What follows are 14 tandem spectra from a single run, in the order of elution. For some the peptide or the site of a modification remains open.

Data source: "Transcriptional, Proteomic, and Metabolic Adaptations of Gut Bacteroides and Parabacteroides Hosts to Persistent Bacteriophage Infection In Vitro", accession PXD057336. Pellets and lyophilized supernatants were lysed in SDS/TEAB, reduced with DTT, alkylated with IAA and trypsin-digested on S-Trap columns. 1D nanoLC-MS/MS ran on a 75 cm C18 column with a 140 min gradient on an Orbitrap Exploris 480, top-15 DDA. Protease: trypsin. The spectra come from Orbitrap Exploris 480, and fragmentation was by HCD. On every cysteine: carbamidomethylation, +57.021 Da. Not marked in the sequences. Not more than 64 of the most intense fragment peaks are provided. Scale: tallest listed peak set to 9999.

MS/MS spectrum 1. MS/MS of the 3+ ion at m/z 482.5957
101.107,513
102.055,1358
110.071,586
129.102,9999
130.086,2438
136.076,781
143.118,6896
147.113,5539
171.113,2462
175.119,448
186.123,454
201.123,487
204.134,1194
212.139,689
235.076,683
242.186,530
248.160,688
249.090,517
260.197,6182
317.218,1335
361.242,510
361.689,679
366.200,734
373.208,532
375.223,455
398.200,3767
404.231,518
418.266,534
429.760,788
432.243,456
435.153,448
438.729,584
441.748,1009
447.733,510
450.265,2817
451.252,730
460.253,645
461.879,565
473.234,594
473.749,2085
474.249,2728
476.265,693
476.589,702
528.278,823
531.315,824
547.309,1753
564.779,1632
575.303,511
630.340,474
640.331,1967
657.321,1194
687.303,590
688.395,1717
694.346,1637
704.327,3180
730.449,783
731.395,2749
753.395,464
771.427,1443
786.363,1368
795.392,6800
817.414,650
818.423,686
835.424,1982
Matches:
- RIEEEEKVDIGK via the M+1 peak [very strong]
Bonds covered: 8 of 11
Order not fixed by the main ion series: R1-E4
Labelled peaks: 129.102 = y1-H2O, 147.113 = y1, 130.086 = y1-NH3, 564.779 = b9++, 771.427 = y7-NH3, 786.363 = b6, 102.055 = immonium E, 317.218 = y3, 204.134 = y2, 657.321 = b5, 531.315 = y5, 528.278 = b4, 476.589 = p-NH3+++, 101.107 = immonium K, 432.243 = y4, 186.123 = y2-H2O

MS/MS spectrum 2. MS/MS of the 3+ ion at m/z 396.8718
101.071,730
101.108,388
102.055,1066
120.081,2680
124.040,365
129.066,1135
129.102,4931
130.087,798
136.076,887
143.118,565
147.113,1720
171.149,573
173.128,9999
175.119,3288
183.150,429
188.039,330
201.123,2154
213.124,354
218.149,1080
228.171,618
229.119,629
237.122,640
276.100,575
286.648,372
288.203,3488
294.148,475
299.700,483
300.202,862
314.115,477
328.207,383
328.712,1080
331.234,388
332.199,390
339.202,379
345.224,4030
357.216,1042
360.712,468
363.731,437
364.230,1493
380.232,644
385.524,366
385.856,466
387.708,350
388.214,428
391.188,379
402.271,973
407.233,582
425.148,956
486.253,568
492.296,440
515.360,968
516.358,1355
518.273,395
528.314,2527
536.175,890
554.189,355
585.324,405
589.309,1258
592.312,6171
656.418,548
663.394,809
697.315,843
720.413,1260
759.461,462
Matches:
- KVEENN[Ammonia-loss]FGIR [weak]
- KVEEN[Ammonia-loss]NFGIR [very weak]
These differ only in where the modification sits.
Labelled peaks, assuming the first: 345.224 = y3, 288.203 = y2, 175.119 = y1, 120.081 = immonium F, 589.309 = y5, 102.055 = immonium E, 357.216 = b3, 697.315 = b6, 228.171 = b2, 486.253 = b4, 492.296 = y4, 101.108 = a1, 339.202 = b3-H2O, 286.648 = y5-NH3++

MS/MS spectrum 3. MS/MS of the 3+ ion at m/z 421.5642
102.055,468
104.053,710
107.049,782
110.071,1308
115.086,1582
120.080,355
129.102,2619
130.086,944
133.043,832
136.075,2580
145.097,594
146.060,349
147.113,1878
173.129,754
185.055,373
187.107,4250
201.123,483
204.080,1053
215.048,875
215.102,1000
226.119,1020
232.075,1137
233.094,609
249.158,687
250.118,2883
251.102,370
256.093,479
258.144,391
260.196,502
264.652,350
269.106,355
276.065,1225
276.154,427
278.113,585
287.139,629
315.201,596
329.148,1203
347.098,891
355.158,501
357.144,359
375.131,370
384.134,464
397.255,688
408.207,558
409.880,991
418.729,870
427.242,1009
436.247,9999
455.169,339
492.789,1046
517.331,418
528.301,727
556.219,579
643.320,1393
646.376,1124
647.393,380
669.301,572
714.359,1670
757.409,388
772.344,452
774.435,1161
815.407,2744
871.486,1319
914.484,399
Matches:
- NYLPQELKEK via the M+1 peak [very strong]
Bonds covered: 7 of 9
Order not fixed by the main ion series: N1-Y2, L7-K8
Labelled peaks: 436.247 = y7++, 250.118 = a2, 129.102 = y1-H2O, 136.075 = immonium Y, 147.113 = y1, 871.486 = y7, 774.435 = y6, 646.376 = y5, 492.789 = y8++, 427.242 = y7-H2O++, 130.086 = y1-NH3, 278.113 = b2, 355.158 = int PQE, 102.055 = immonium E, 276.154 = y2, 517.331 = y4, 258.144 = y2-H2O, 757.409 = y6-NH3

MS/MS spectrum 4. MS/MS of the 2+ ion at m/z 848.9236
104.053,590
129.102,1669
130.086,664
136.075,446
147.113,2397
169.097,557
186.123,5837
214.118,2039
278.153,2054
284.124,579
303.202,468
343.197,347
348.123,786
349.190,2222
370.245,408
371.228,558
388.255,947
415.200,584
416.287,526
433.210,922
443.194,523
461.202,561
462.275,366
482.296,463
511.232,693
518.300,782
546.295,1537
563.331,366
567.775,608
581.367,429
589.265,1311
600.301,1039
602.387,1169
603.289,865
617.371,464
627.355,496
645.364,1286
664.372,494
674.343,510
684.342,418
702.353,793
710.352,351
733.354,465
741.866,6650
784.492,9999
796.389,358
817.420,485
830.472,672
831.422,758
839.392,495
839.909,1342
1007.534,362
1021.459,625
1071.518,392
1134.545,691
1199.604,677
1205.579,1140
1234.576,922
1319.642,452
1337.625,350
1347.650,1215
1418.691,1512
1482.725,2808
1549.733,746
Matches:
- NVPADSRTETYIAMK via the M+1 peak [very strong]
Bonds covered: 6 of 14
Order not fixed by the main ion series: N1-V2, P3-D5, S6-Y11
Labelled peaks: 741.866 = y13++, 186.123 = a2, 1482.725 = y13, 147.113 = y1, 349.190 = y3, 278.153 = y2, 214.118 = b2, 129.102 = y1-H2O, 1418.691 = b13, 839.909 = p-NH3++, 1347.650 = b12, 1234.576 = b11, 1549.733 = b14, 1199.604 = y10, 130.086 = y1-NH3, 104.053 = immonium M, 284.124 = int PAD, 169.097 = int PA, 733.354 = y13-NH3++, 136.075 = immonium Y, 462.275 = y4

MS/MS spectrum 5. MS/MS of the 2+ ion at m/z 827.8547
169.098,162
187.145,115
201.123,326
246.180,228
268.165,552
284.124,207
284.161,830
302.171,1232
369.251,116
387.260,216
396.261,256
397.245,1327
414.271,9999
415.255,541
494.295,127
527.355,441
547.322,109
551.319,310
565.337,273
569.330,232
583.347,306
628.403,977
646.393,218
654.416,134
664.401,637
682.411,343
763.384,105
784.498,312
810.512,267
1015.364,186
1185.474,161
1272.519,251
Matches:
- PGEVSGLYECGESDR [moderate]
Labelled peaks: 1272.519 = y11, 284.124 = b3, 1015.364 = y8, 1185.474 = y10

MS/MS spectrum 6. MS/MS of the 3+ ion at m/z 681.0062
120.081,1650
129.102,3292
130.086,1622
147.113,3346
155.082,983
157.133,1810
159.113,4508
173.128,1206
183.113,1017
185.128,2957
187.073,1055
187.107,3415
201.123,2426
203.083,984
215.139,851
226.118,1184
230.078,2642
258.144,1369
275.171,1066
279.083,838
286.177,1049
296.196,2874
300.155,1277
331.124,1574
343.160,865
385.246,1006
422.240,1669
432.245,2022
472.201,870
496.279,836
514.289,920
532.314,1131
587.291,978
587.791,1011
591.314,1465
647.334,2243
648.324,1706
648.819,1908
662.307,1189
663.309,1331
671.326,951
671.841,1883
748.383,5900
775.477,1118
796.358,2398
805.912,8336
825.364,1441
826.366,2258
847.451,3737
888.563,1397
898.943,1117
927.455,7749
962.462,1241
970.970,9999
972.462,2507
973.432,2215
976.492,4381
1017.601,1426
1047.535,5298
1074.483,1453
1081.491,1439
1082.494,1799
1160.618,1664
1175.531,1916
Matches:
- VSGGEPYLSRETNEVFQK via the M+1 peak [strong]
Bonds covered: 7 of 17
Order not fixed by the main ion series: G4-E5, P6-V15
Labelled peaks: 970.970 = y17++, 805.912 = y13++, 927.455 = y16++, 748.383 = y12-H2O++, 159.113 = a2, 187.107 = b2, 147.113 = y1, 129.102 = y1-H2O, 201.123 = int LS, 422.240 = y3, 120.081 = immonium F, 130.086 = y1-NH3, 331.124 = int SGGE, 258.144 = y2-NH3, 962.462 = y17-NH3++, 173.128 = int LS-CO, 226.118 = b3-H2O, 898.943 = y15++, 275.171 = y2, 187.073 = int GE, 183.113 = int LS-H2O, 343.160 = int NEV

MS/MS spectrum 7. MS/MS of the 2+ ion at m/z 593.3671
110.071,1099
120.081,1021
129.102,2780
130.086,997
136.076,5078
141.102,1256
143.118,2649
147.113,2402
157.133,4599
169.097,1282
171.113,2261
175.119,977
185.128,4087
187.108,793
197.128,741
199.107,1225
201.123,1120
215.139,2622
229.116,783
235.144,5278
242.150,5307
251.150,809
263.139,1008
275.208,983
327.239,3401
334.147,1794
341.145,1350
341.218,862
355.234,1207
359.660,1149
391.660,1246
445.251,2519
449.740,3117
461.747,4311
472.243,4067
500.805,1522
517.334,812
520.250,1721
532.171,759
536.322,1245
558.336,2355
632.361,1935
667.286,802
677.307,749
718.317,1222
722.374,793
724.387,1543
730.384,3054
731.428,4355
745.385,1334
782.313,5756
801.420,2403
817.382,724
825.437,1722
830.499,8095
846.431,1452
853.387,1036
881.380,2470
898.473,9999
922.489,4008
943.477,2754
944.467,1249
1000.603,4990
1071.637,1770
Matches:
- LAGIVVDELKK via the M+1 peak [very strong]
Bonds covered: 9 of 10
Order not fixed by the main ion series: E8-L9
Labelled peaks: 830.499 = y7, 242.150 = b3, 1000.603 = y9, 157.133 = a2, 731.428 = y6, 185.128 = b2, 327.239 = a4, 129.102 = y1-H2O, 147.113 = y1, 632.361 = y5, 1071.637 = y10, 500.805 = y9++, 536.322 = y10++, 355.234 = b4, 130.086 = y1-NH3, 275.208 = y2, 341.218 = int AGIV, 517.334 = y4

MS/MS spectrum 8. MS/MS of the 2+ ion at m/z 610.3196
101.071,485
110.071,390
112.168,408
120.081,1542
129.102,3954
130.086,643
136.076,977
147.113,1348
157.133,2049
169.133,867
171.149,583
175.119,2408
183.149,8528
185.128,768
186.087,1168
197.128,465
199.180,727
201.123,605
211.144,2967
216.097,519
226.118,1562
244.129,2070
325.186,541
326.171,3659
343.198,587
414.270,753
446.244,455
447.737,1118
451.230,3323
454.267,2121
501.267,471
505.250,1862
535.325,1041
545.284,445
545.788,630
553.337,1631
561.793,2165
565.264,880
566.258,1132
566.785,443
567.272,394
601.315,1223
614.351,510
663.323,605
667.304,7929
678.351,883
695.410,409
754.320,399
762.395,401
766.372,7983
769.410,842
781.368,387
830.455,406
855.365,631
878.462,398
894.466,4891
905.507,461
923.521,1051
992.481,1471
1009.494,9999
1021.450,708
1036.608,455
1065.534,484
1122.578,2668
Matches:
- PLDKVTDFER [very strong]
Bonds covered: 8 of 9
Peptide ends: one end was not made by the enzyme
Order not fixed by the main ion series: F8-E9
Labelled peaks: 1009.494 = y8, 183.149 = a2, 766.372 = y6, 667.304 = y5, 894.466 = y7, 326.171 = b3, 451.230 = y3, 211.144 = b2, 1122.578 = y9, 175.119 = y1, 561.793 = y9++, 454.267 = b4, 244.129 = int DK, 505.250 = y8++, 553.337 = b5, 120.081 = immonium F, 601.315 = p-H2O++, 566.258 = y4, 447.737 = y7++, 535.325 = b5-H2O, 769.410 = b7, 201.123 = int VT, 343.198 = int DKV

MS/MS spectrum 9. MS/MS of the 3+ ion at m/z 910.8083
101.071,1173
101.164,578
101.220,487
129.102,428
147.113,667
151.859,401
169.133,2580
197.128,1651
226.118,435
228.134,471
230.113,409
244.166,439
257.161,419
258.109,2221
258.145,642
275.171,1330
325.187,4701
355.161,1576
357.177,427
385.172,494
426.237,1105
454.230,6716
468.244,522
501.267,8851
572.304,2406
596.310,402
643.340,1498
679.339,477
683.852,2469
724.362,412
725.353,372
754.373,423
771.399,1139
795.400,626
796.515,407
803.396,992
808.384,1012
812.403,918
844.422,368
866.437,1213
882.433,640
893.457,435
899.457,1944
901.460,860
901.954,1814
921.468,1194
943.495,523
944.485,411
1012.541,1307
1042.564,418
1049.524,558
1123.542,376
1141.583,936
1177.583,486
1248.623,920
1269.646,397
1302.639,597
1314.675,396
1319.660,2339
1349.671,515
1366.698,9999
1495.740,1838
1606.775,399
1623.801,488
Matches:
- LRSQLSDKDMQLSNAVQQANNLQK via the M+1 peak [strong]
Bonds covered: 6 of 23
Order not fixed by the main ion series: L1-Q11, S13-A15, Q17-L22
Labelled peaks: 275.171 = y2, 101.071 = immonium Q, 147.113 = y1, 258.145 = y2-NH3, 1302.639 = b11, 943.495 = y8, 129.102 = y1-H2O, 257.161 = y2-H2O, 1042.564 = y9, 1314.675 = y12, 844.422 = b15++

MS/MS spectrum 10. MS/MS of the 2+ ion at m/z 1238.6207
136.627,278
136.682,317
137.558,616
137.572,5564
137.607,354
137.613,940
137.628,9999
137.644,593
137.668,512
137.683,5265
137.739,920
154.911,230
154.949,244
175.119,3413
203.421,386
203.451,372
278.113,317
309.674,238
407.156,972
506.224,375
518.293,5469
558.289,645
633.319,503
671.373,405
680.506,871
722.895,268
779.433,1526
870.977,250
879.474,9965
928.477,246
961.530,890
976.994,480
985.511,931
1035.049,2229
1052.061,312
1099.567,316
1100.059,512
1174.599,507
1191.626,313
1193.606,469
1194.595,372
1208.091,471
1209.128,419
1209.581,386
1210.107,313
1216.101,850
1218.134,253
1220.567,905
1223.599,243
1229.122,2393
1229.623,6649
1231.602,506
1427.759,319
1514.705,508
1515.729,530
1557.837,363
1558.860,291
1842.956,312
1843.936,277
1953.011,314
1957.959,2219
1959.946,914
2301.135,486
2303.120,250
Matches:
- YNEVPDAELPRTESLKDTIER via the M+1 peak [very strong]
Bonds covered: 11 of 20
Order not fixed by the main ion series: Y1-N2, P5-D6, A7-E8, P10-R11, T12-E13, S14-K16, T18-E20
Labelled peaks: 879.474 = y15++, 1229.623 = p-H2O++ 13C, 518.293 = y4, 175.119 = y1, 1229.122 = p-H2O++, 1035.049 = y18++, 1957.959 = b17, 779.433 = y13++, 407.156 = b3, 985.511 = y17++, 961.530 = y8, 1514.705 = b13, 1174.599 = y10-NH3, 633.319 = y5, 2301.135 = b20, 976.994 = y17-NH3++, 506.224 = b4, 1427.759 = y12-NH3, 278.113 = b2, 1099.567 = y19++, 1191.626 = y10, 722.895 = y12++, 928.477 = y16-NH3++

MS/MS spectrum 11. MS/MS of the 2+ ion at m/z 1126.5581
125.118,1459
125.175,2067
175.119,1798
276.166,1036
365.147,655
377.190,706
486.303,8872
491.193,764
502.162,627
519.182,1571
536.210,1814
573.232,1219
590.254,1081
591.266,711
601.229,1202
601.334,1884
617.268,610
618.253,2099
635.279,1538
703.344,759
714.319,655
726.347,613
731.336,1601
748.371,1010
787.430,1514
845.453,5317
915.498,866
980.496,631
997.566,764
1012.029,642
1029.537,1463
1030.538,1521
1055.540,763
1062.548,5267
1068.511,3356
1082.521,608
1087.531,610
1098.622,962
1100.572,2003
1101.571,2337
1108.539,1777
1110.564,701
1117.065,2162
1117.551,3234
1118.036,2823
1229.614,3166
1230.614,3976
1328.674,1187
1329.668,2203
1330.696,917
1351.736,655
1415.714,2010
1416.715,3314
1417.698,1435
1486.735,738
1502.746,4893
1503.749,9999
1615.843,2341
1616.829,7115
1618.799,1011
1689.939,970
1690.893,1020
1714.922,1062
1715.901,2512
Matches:
- GNSNYVISSVEANQSVDPITR via the M+2 peak [very strong]
Bonds covered: 14 of 20
Order not fixed by the main ion series: G1-Y5, S15-V16, P18-I19
Labelled peaks: 1503.749 = y14 13C, 486.303 = y4, 1502.746 = y14, 1230.614 = y11 13C, 1416.715 = y13 13C, 1229.614 = y11, 1615.843 = y15, 1101.571 = y10 13C, 1329.668 = y12 13C, 618.253 = b6-NH3, 1415.714 = y13, 1100.572 = y10, 601.334 = y5, 536.210 = b5, 175.119 = y1, 731.336 = b7-NH3, 519.182 = b5-NH3, 635.279 = b6, 1030.538 = y9 13C, 787.430 = y7, 1029.537 = y9, 1328.674 = y12, 1714.922 = y16, 276.166 = y2, 748.371 = b7, 915.498 = y8, 365.147 = int SNY, 617.268 = b6-H2O

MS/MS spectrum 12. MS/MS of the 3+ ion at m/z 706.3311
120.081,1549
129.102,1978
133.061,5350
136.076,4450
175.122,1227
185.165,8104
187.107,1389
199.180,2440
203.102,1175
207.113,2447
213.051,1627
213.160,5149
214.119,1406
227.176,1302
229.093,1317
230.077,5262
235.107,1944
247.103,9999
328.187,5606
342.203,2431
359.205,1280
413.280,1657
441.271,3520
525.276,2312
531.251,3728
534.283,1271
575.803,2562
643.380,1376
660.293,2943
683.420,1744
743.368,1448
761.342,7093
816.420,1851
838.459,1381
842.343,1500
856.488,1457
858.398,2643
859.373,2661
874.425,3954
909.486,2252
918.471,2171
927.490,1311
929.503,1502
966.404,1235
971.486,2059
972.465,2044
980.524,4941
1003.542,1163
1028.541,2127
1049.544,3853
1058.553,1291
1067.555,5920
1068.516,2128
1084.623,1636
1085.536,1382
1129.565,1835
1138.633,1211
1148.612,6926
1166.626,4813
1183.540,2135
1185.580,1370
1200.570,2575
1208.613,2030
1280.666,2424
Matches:
- AYLDTDETGYIITEGDSPR via the M+1 peak [strong]
Bonds covered: 7 of 18
Order not fixed by the main ion series: A1-Y2, L3-G9, Y10-I11, G15-D16, S17-R19
Labelled peaks: 761.342 = y7, 136.076 = immonium Y, 874.425 = y8, 531.251 = y5, 660.293 = y6, 207.113 = a2, 235.107 = b2, 359.205 = y3, 966.404 = b9

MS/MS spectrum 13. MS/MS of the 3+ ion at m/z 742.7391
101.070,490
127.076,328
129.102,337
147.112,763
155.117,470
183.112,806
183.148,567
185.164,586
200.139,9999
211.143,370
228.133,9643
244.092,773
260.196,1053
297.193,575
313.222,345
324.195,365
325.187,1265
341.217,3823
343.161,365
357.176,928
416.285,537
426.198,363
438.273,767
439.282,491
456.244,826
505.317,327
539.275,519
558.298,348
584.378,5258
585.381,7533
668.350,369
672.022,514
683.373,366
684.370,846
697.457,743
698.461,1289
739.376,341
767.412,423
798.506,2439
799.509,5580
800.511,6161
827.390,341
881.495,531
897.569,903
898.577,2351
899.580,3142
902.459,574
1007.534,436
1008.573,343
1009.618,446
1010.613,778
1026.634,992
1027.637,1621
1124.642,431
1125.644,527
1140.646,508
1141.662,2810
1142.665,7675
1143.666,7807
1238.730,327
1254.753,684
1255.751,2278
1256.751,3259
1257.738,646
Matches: unidentified

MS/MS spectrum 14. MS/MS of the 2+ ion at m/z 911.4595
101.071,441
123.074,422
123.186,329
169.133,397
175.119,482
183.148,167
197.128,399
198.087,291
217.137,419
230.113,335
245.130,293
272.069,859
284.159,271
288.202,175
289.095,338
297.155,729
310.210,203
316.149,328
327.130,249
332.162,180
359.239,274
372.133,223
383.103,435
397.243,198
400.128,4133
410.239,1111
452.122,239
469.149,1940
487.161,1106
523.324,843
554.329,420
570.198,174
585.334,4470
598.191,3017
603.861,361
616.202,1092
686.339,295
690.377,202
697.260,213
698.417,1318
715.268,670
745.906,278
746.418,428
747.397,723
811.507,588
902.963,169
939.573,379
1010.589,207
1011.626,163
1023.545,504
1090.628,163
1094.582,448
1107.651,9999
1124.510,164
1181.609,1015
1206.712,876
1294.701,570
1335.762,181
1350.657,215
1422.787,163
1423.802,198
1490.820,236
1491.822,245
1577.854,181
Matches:
- CQQ[Ammonia-loss]SEVPAQIIPEAIR [moderate]
- CQ[Ammonia-loss]QSEVPAQIIPEAIR [very weak]
These differ only in where the modification sits.
Labelled peaks, assuming the first: 1107.651 = y10, 585.334 = y5, 400.128 = b3, 598.191 = b5-H2O, 469.149 = b4-H2O, 698.417 = y6, 410.239 = int PAQI, 487.161 = b4, 616.202 = b5, 1206.712 = y11, 272.069 = b2-NH3, 523.324 = int PAQII, 297.155 = int PAQ, 715.268 = b6, 811.507 = y7, 175.119 = y1, 101.071 = immonium Q, 383.103 = b3-NH3, 554.329 = y10++, 197.128 = int VP, 169.133 = int VP-CO, 939.573 = y8, 603.861 = y11++, 289.095 = b2, 316.149 = int SEV, 359.239 = y3, 327.130 = int QQ[Ammonia-loss]S, 372.133 = a3, 697.260 = b6-H2O, 1010.589 = y9, 1423.802 = y13 13C, 1335.762 = y12, 288.202 = y2, 1124.510 = b10, 1090.628 = y10-NH3, 1422.787 = y13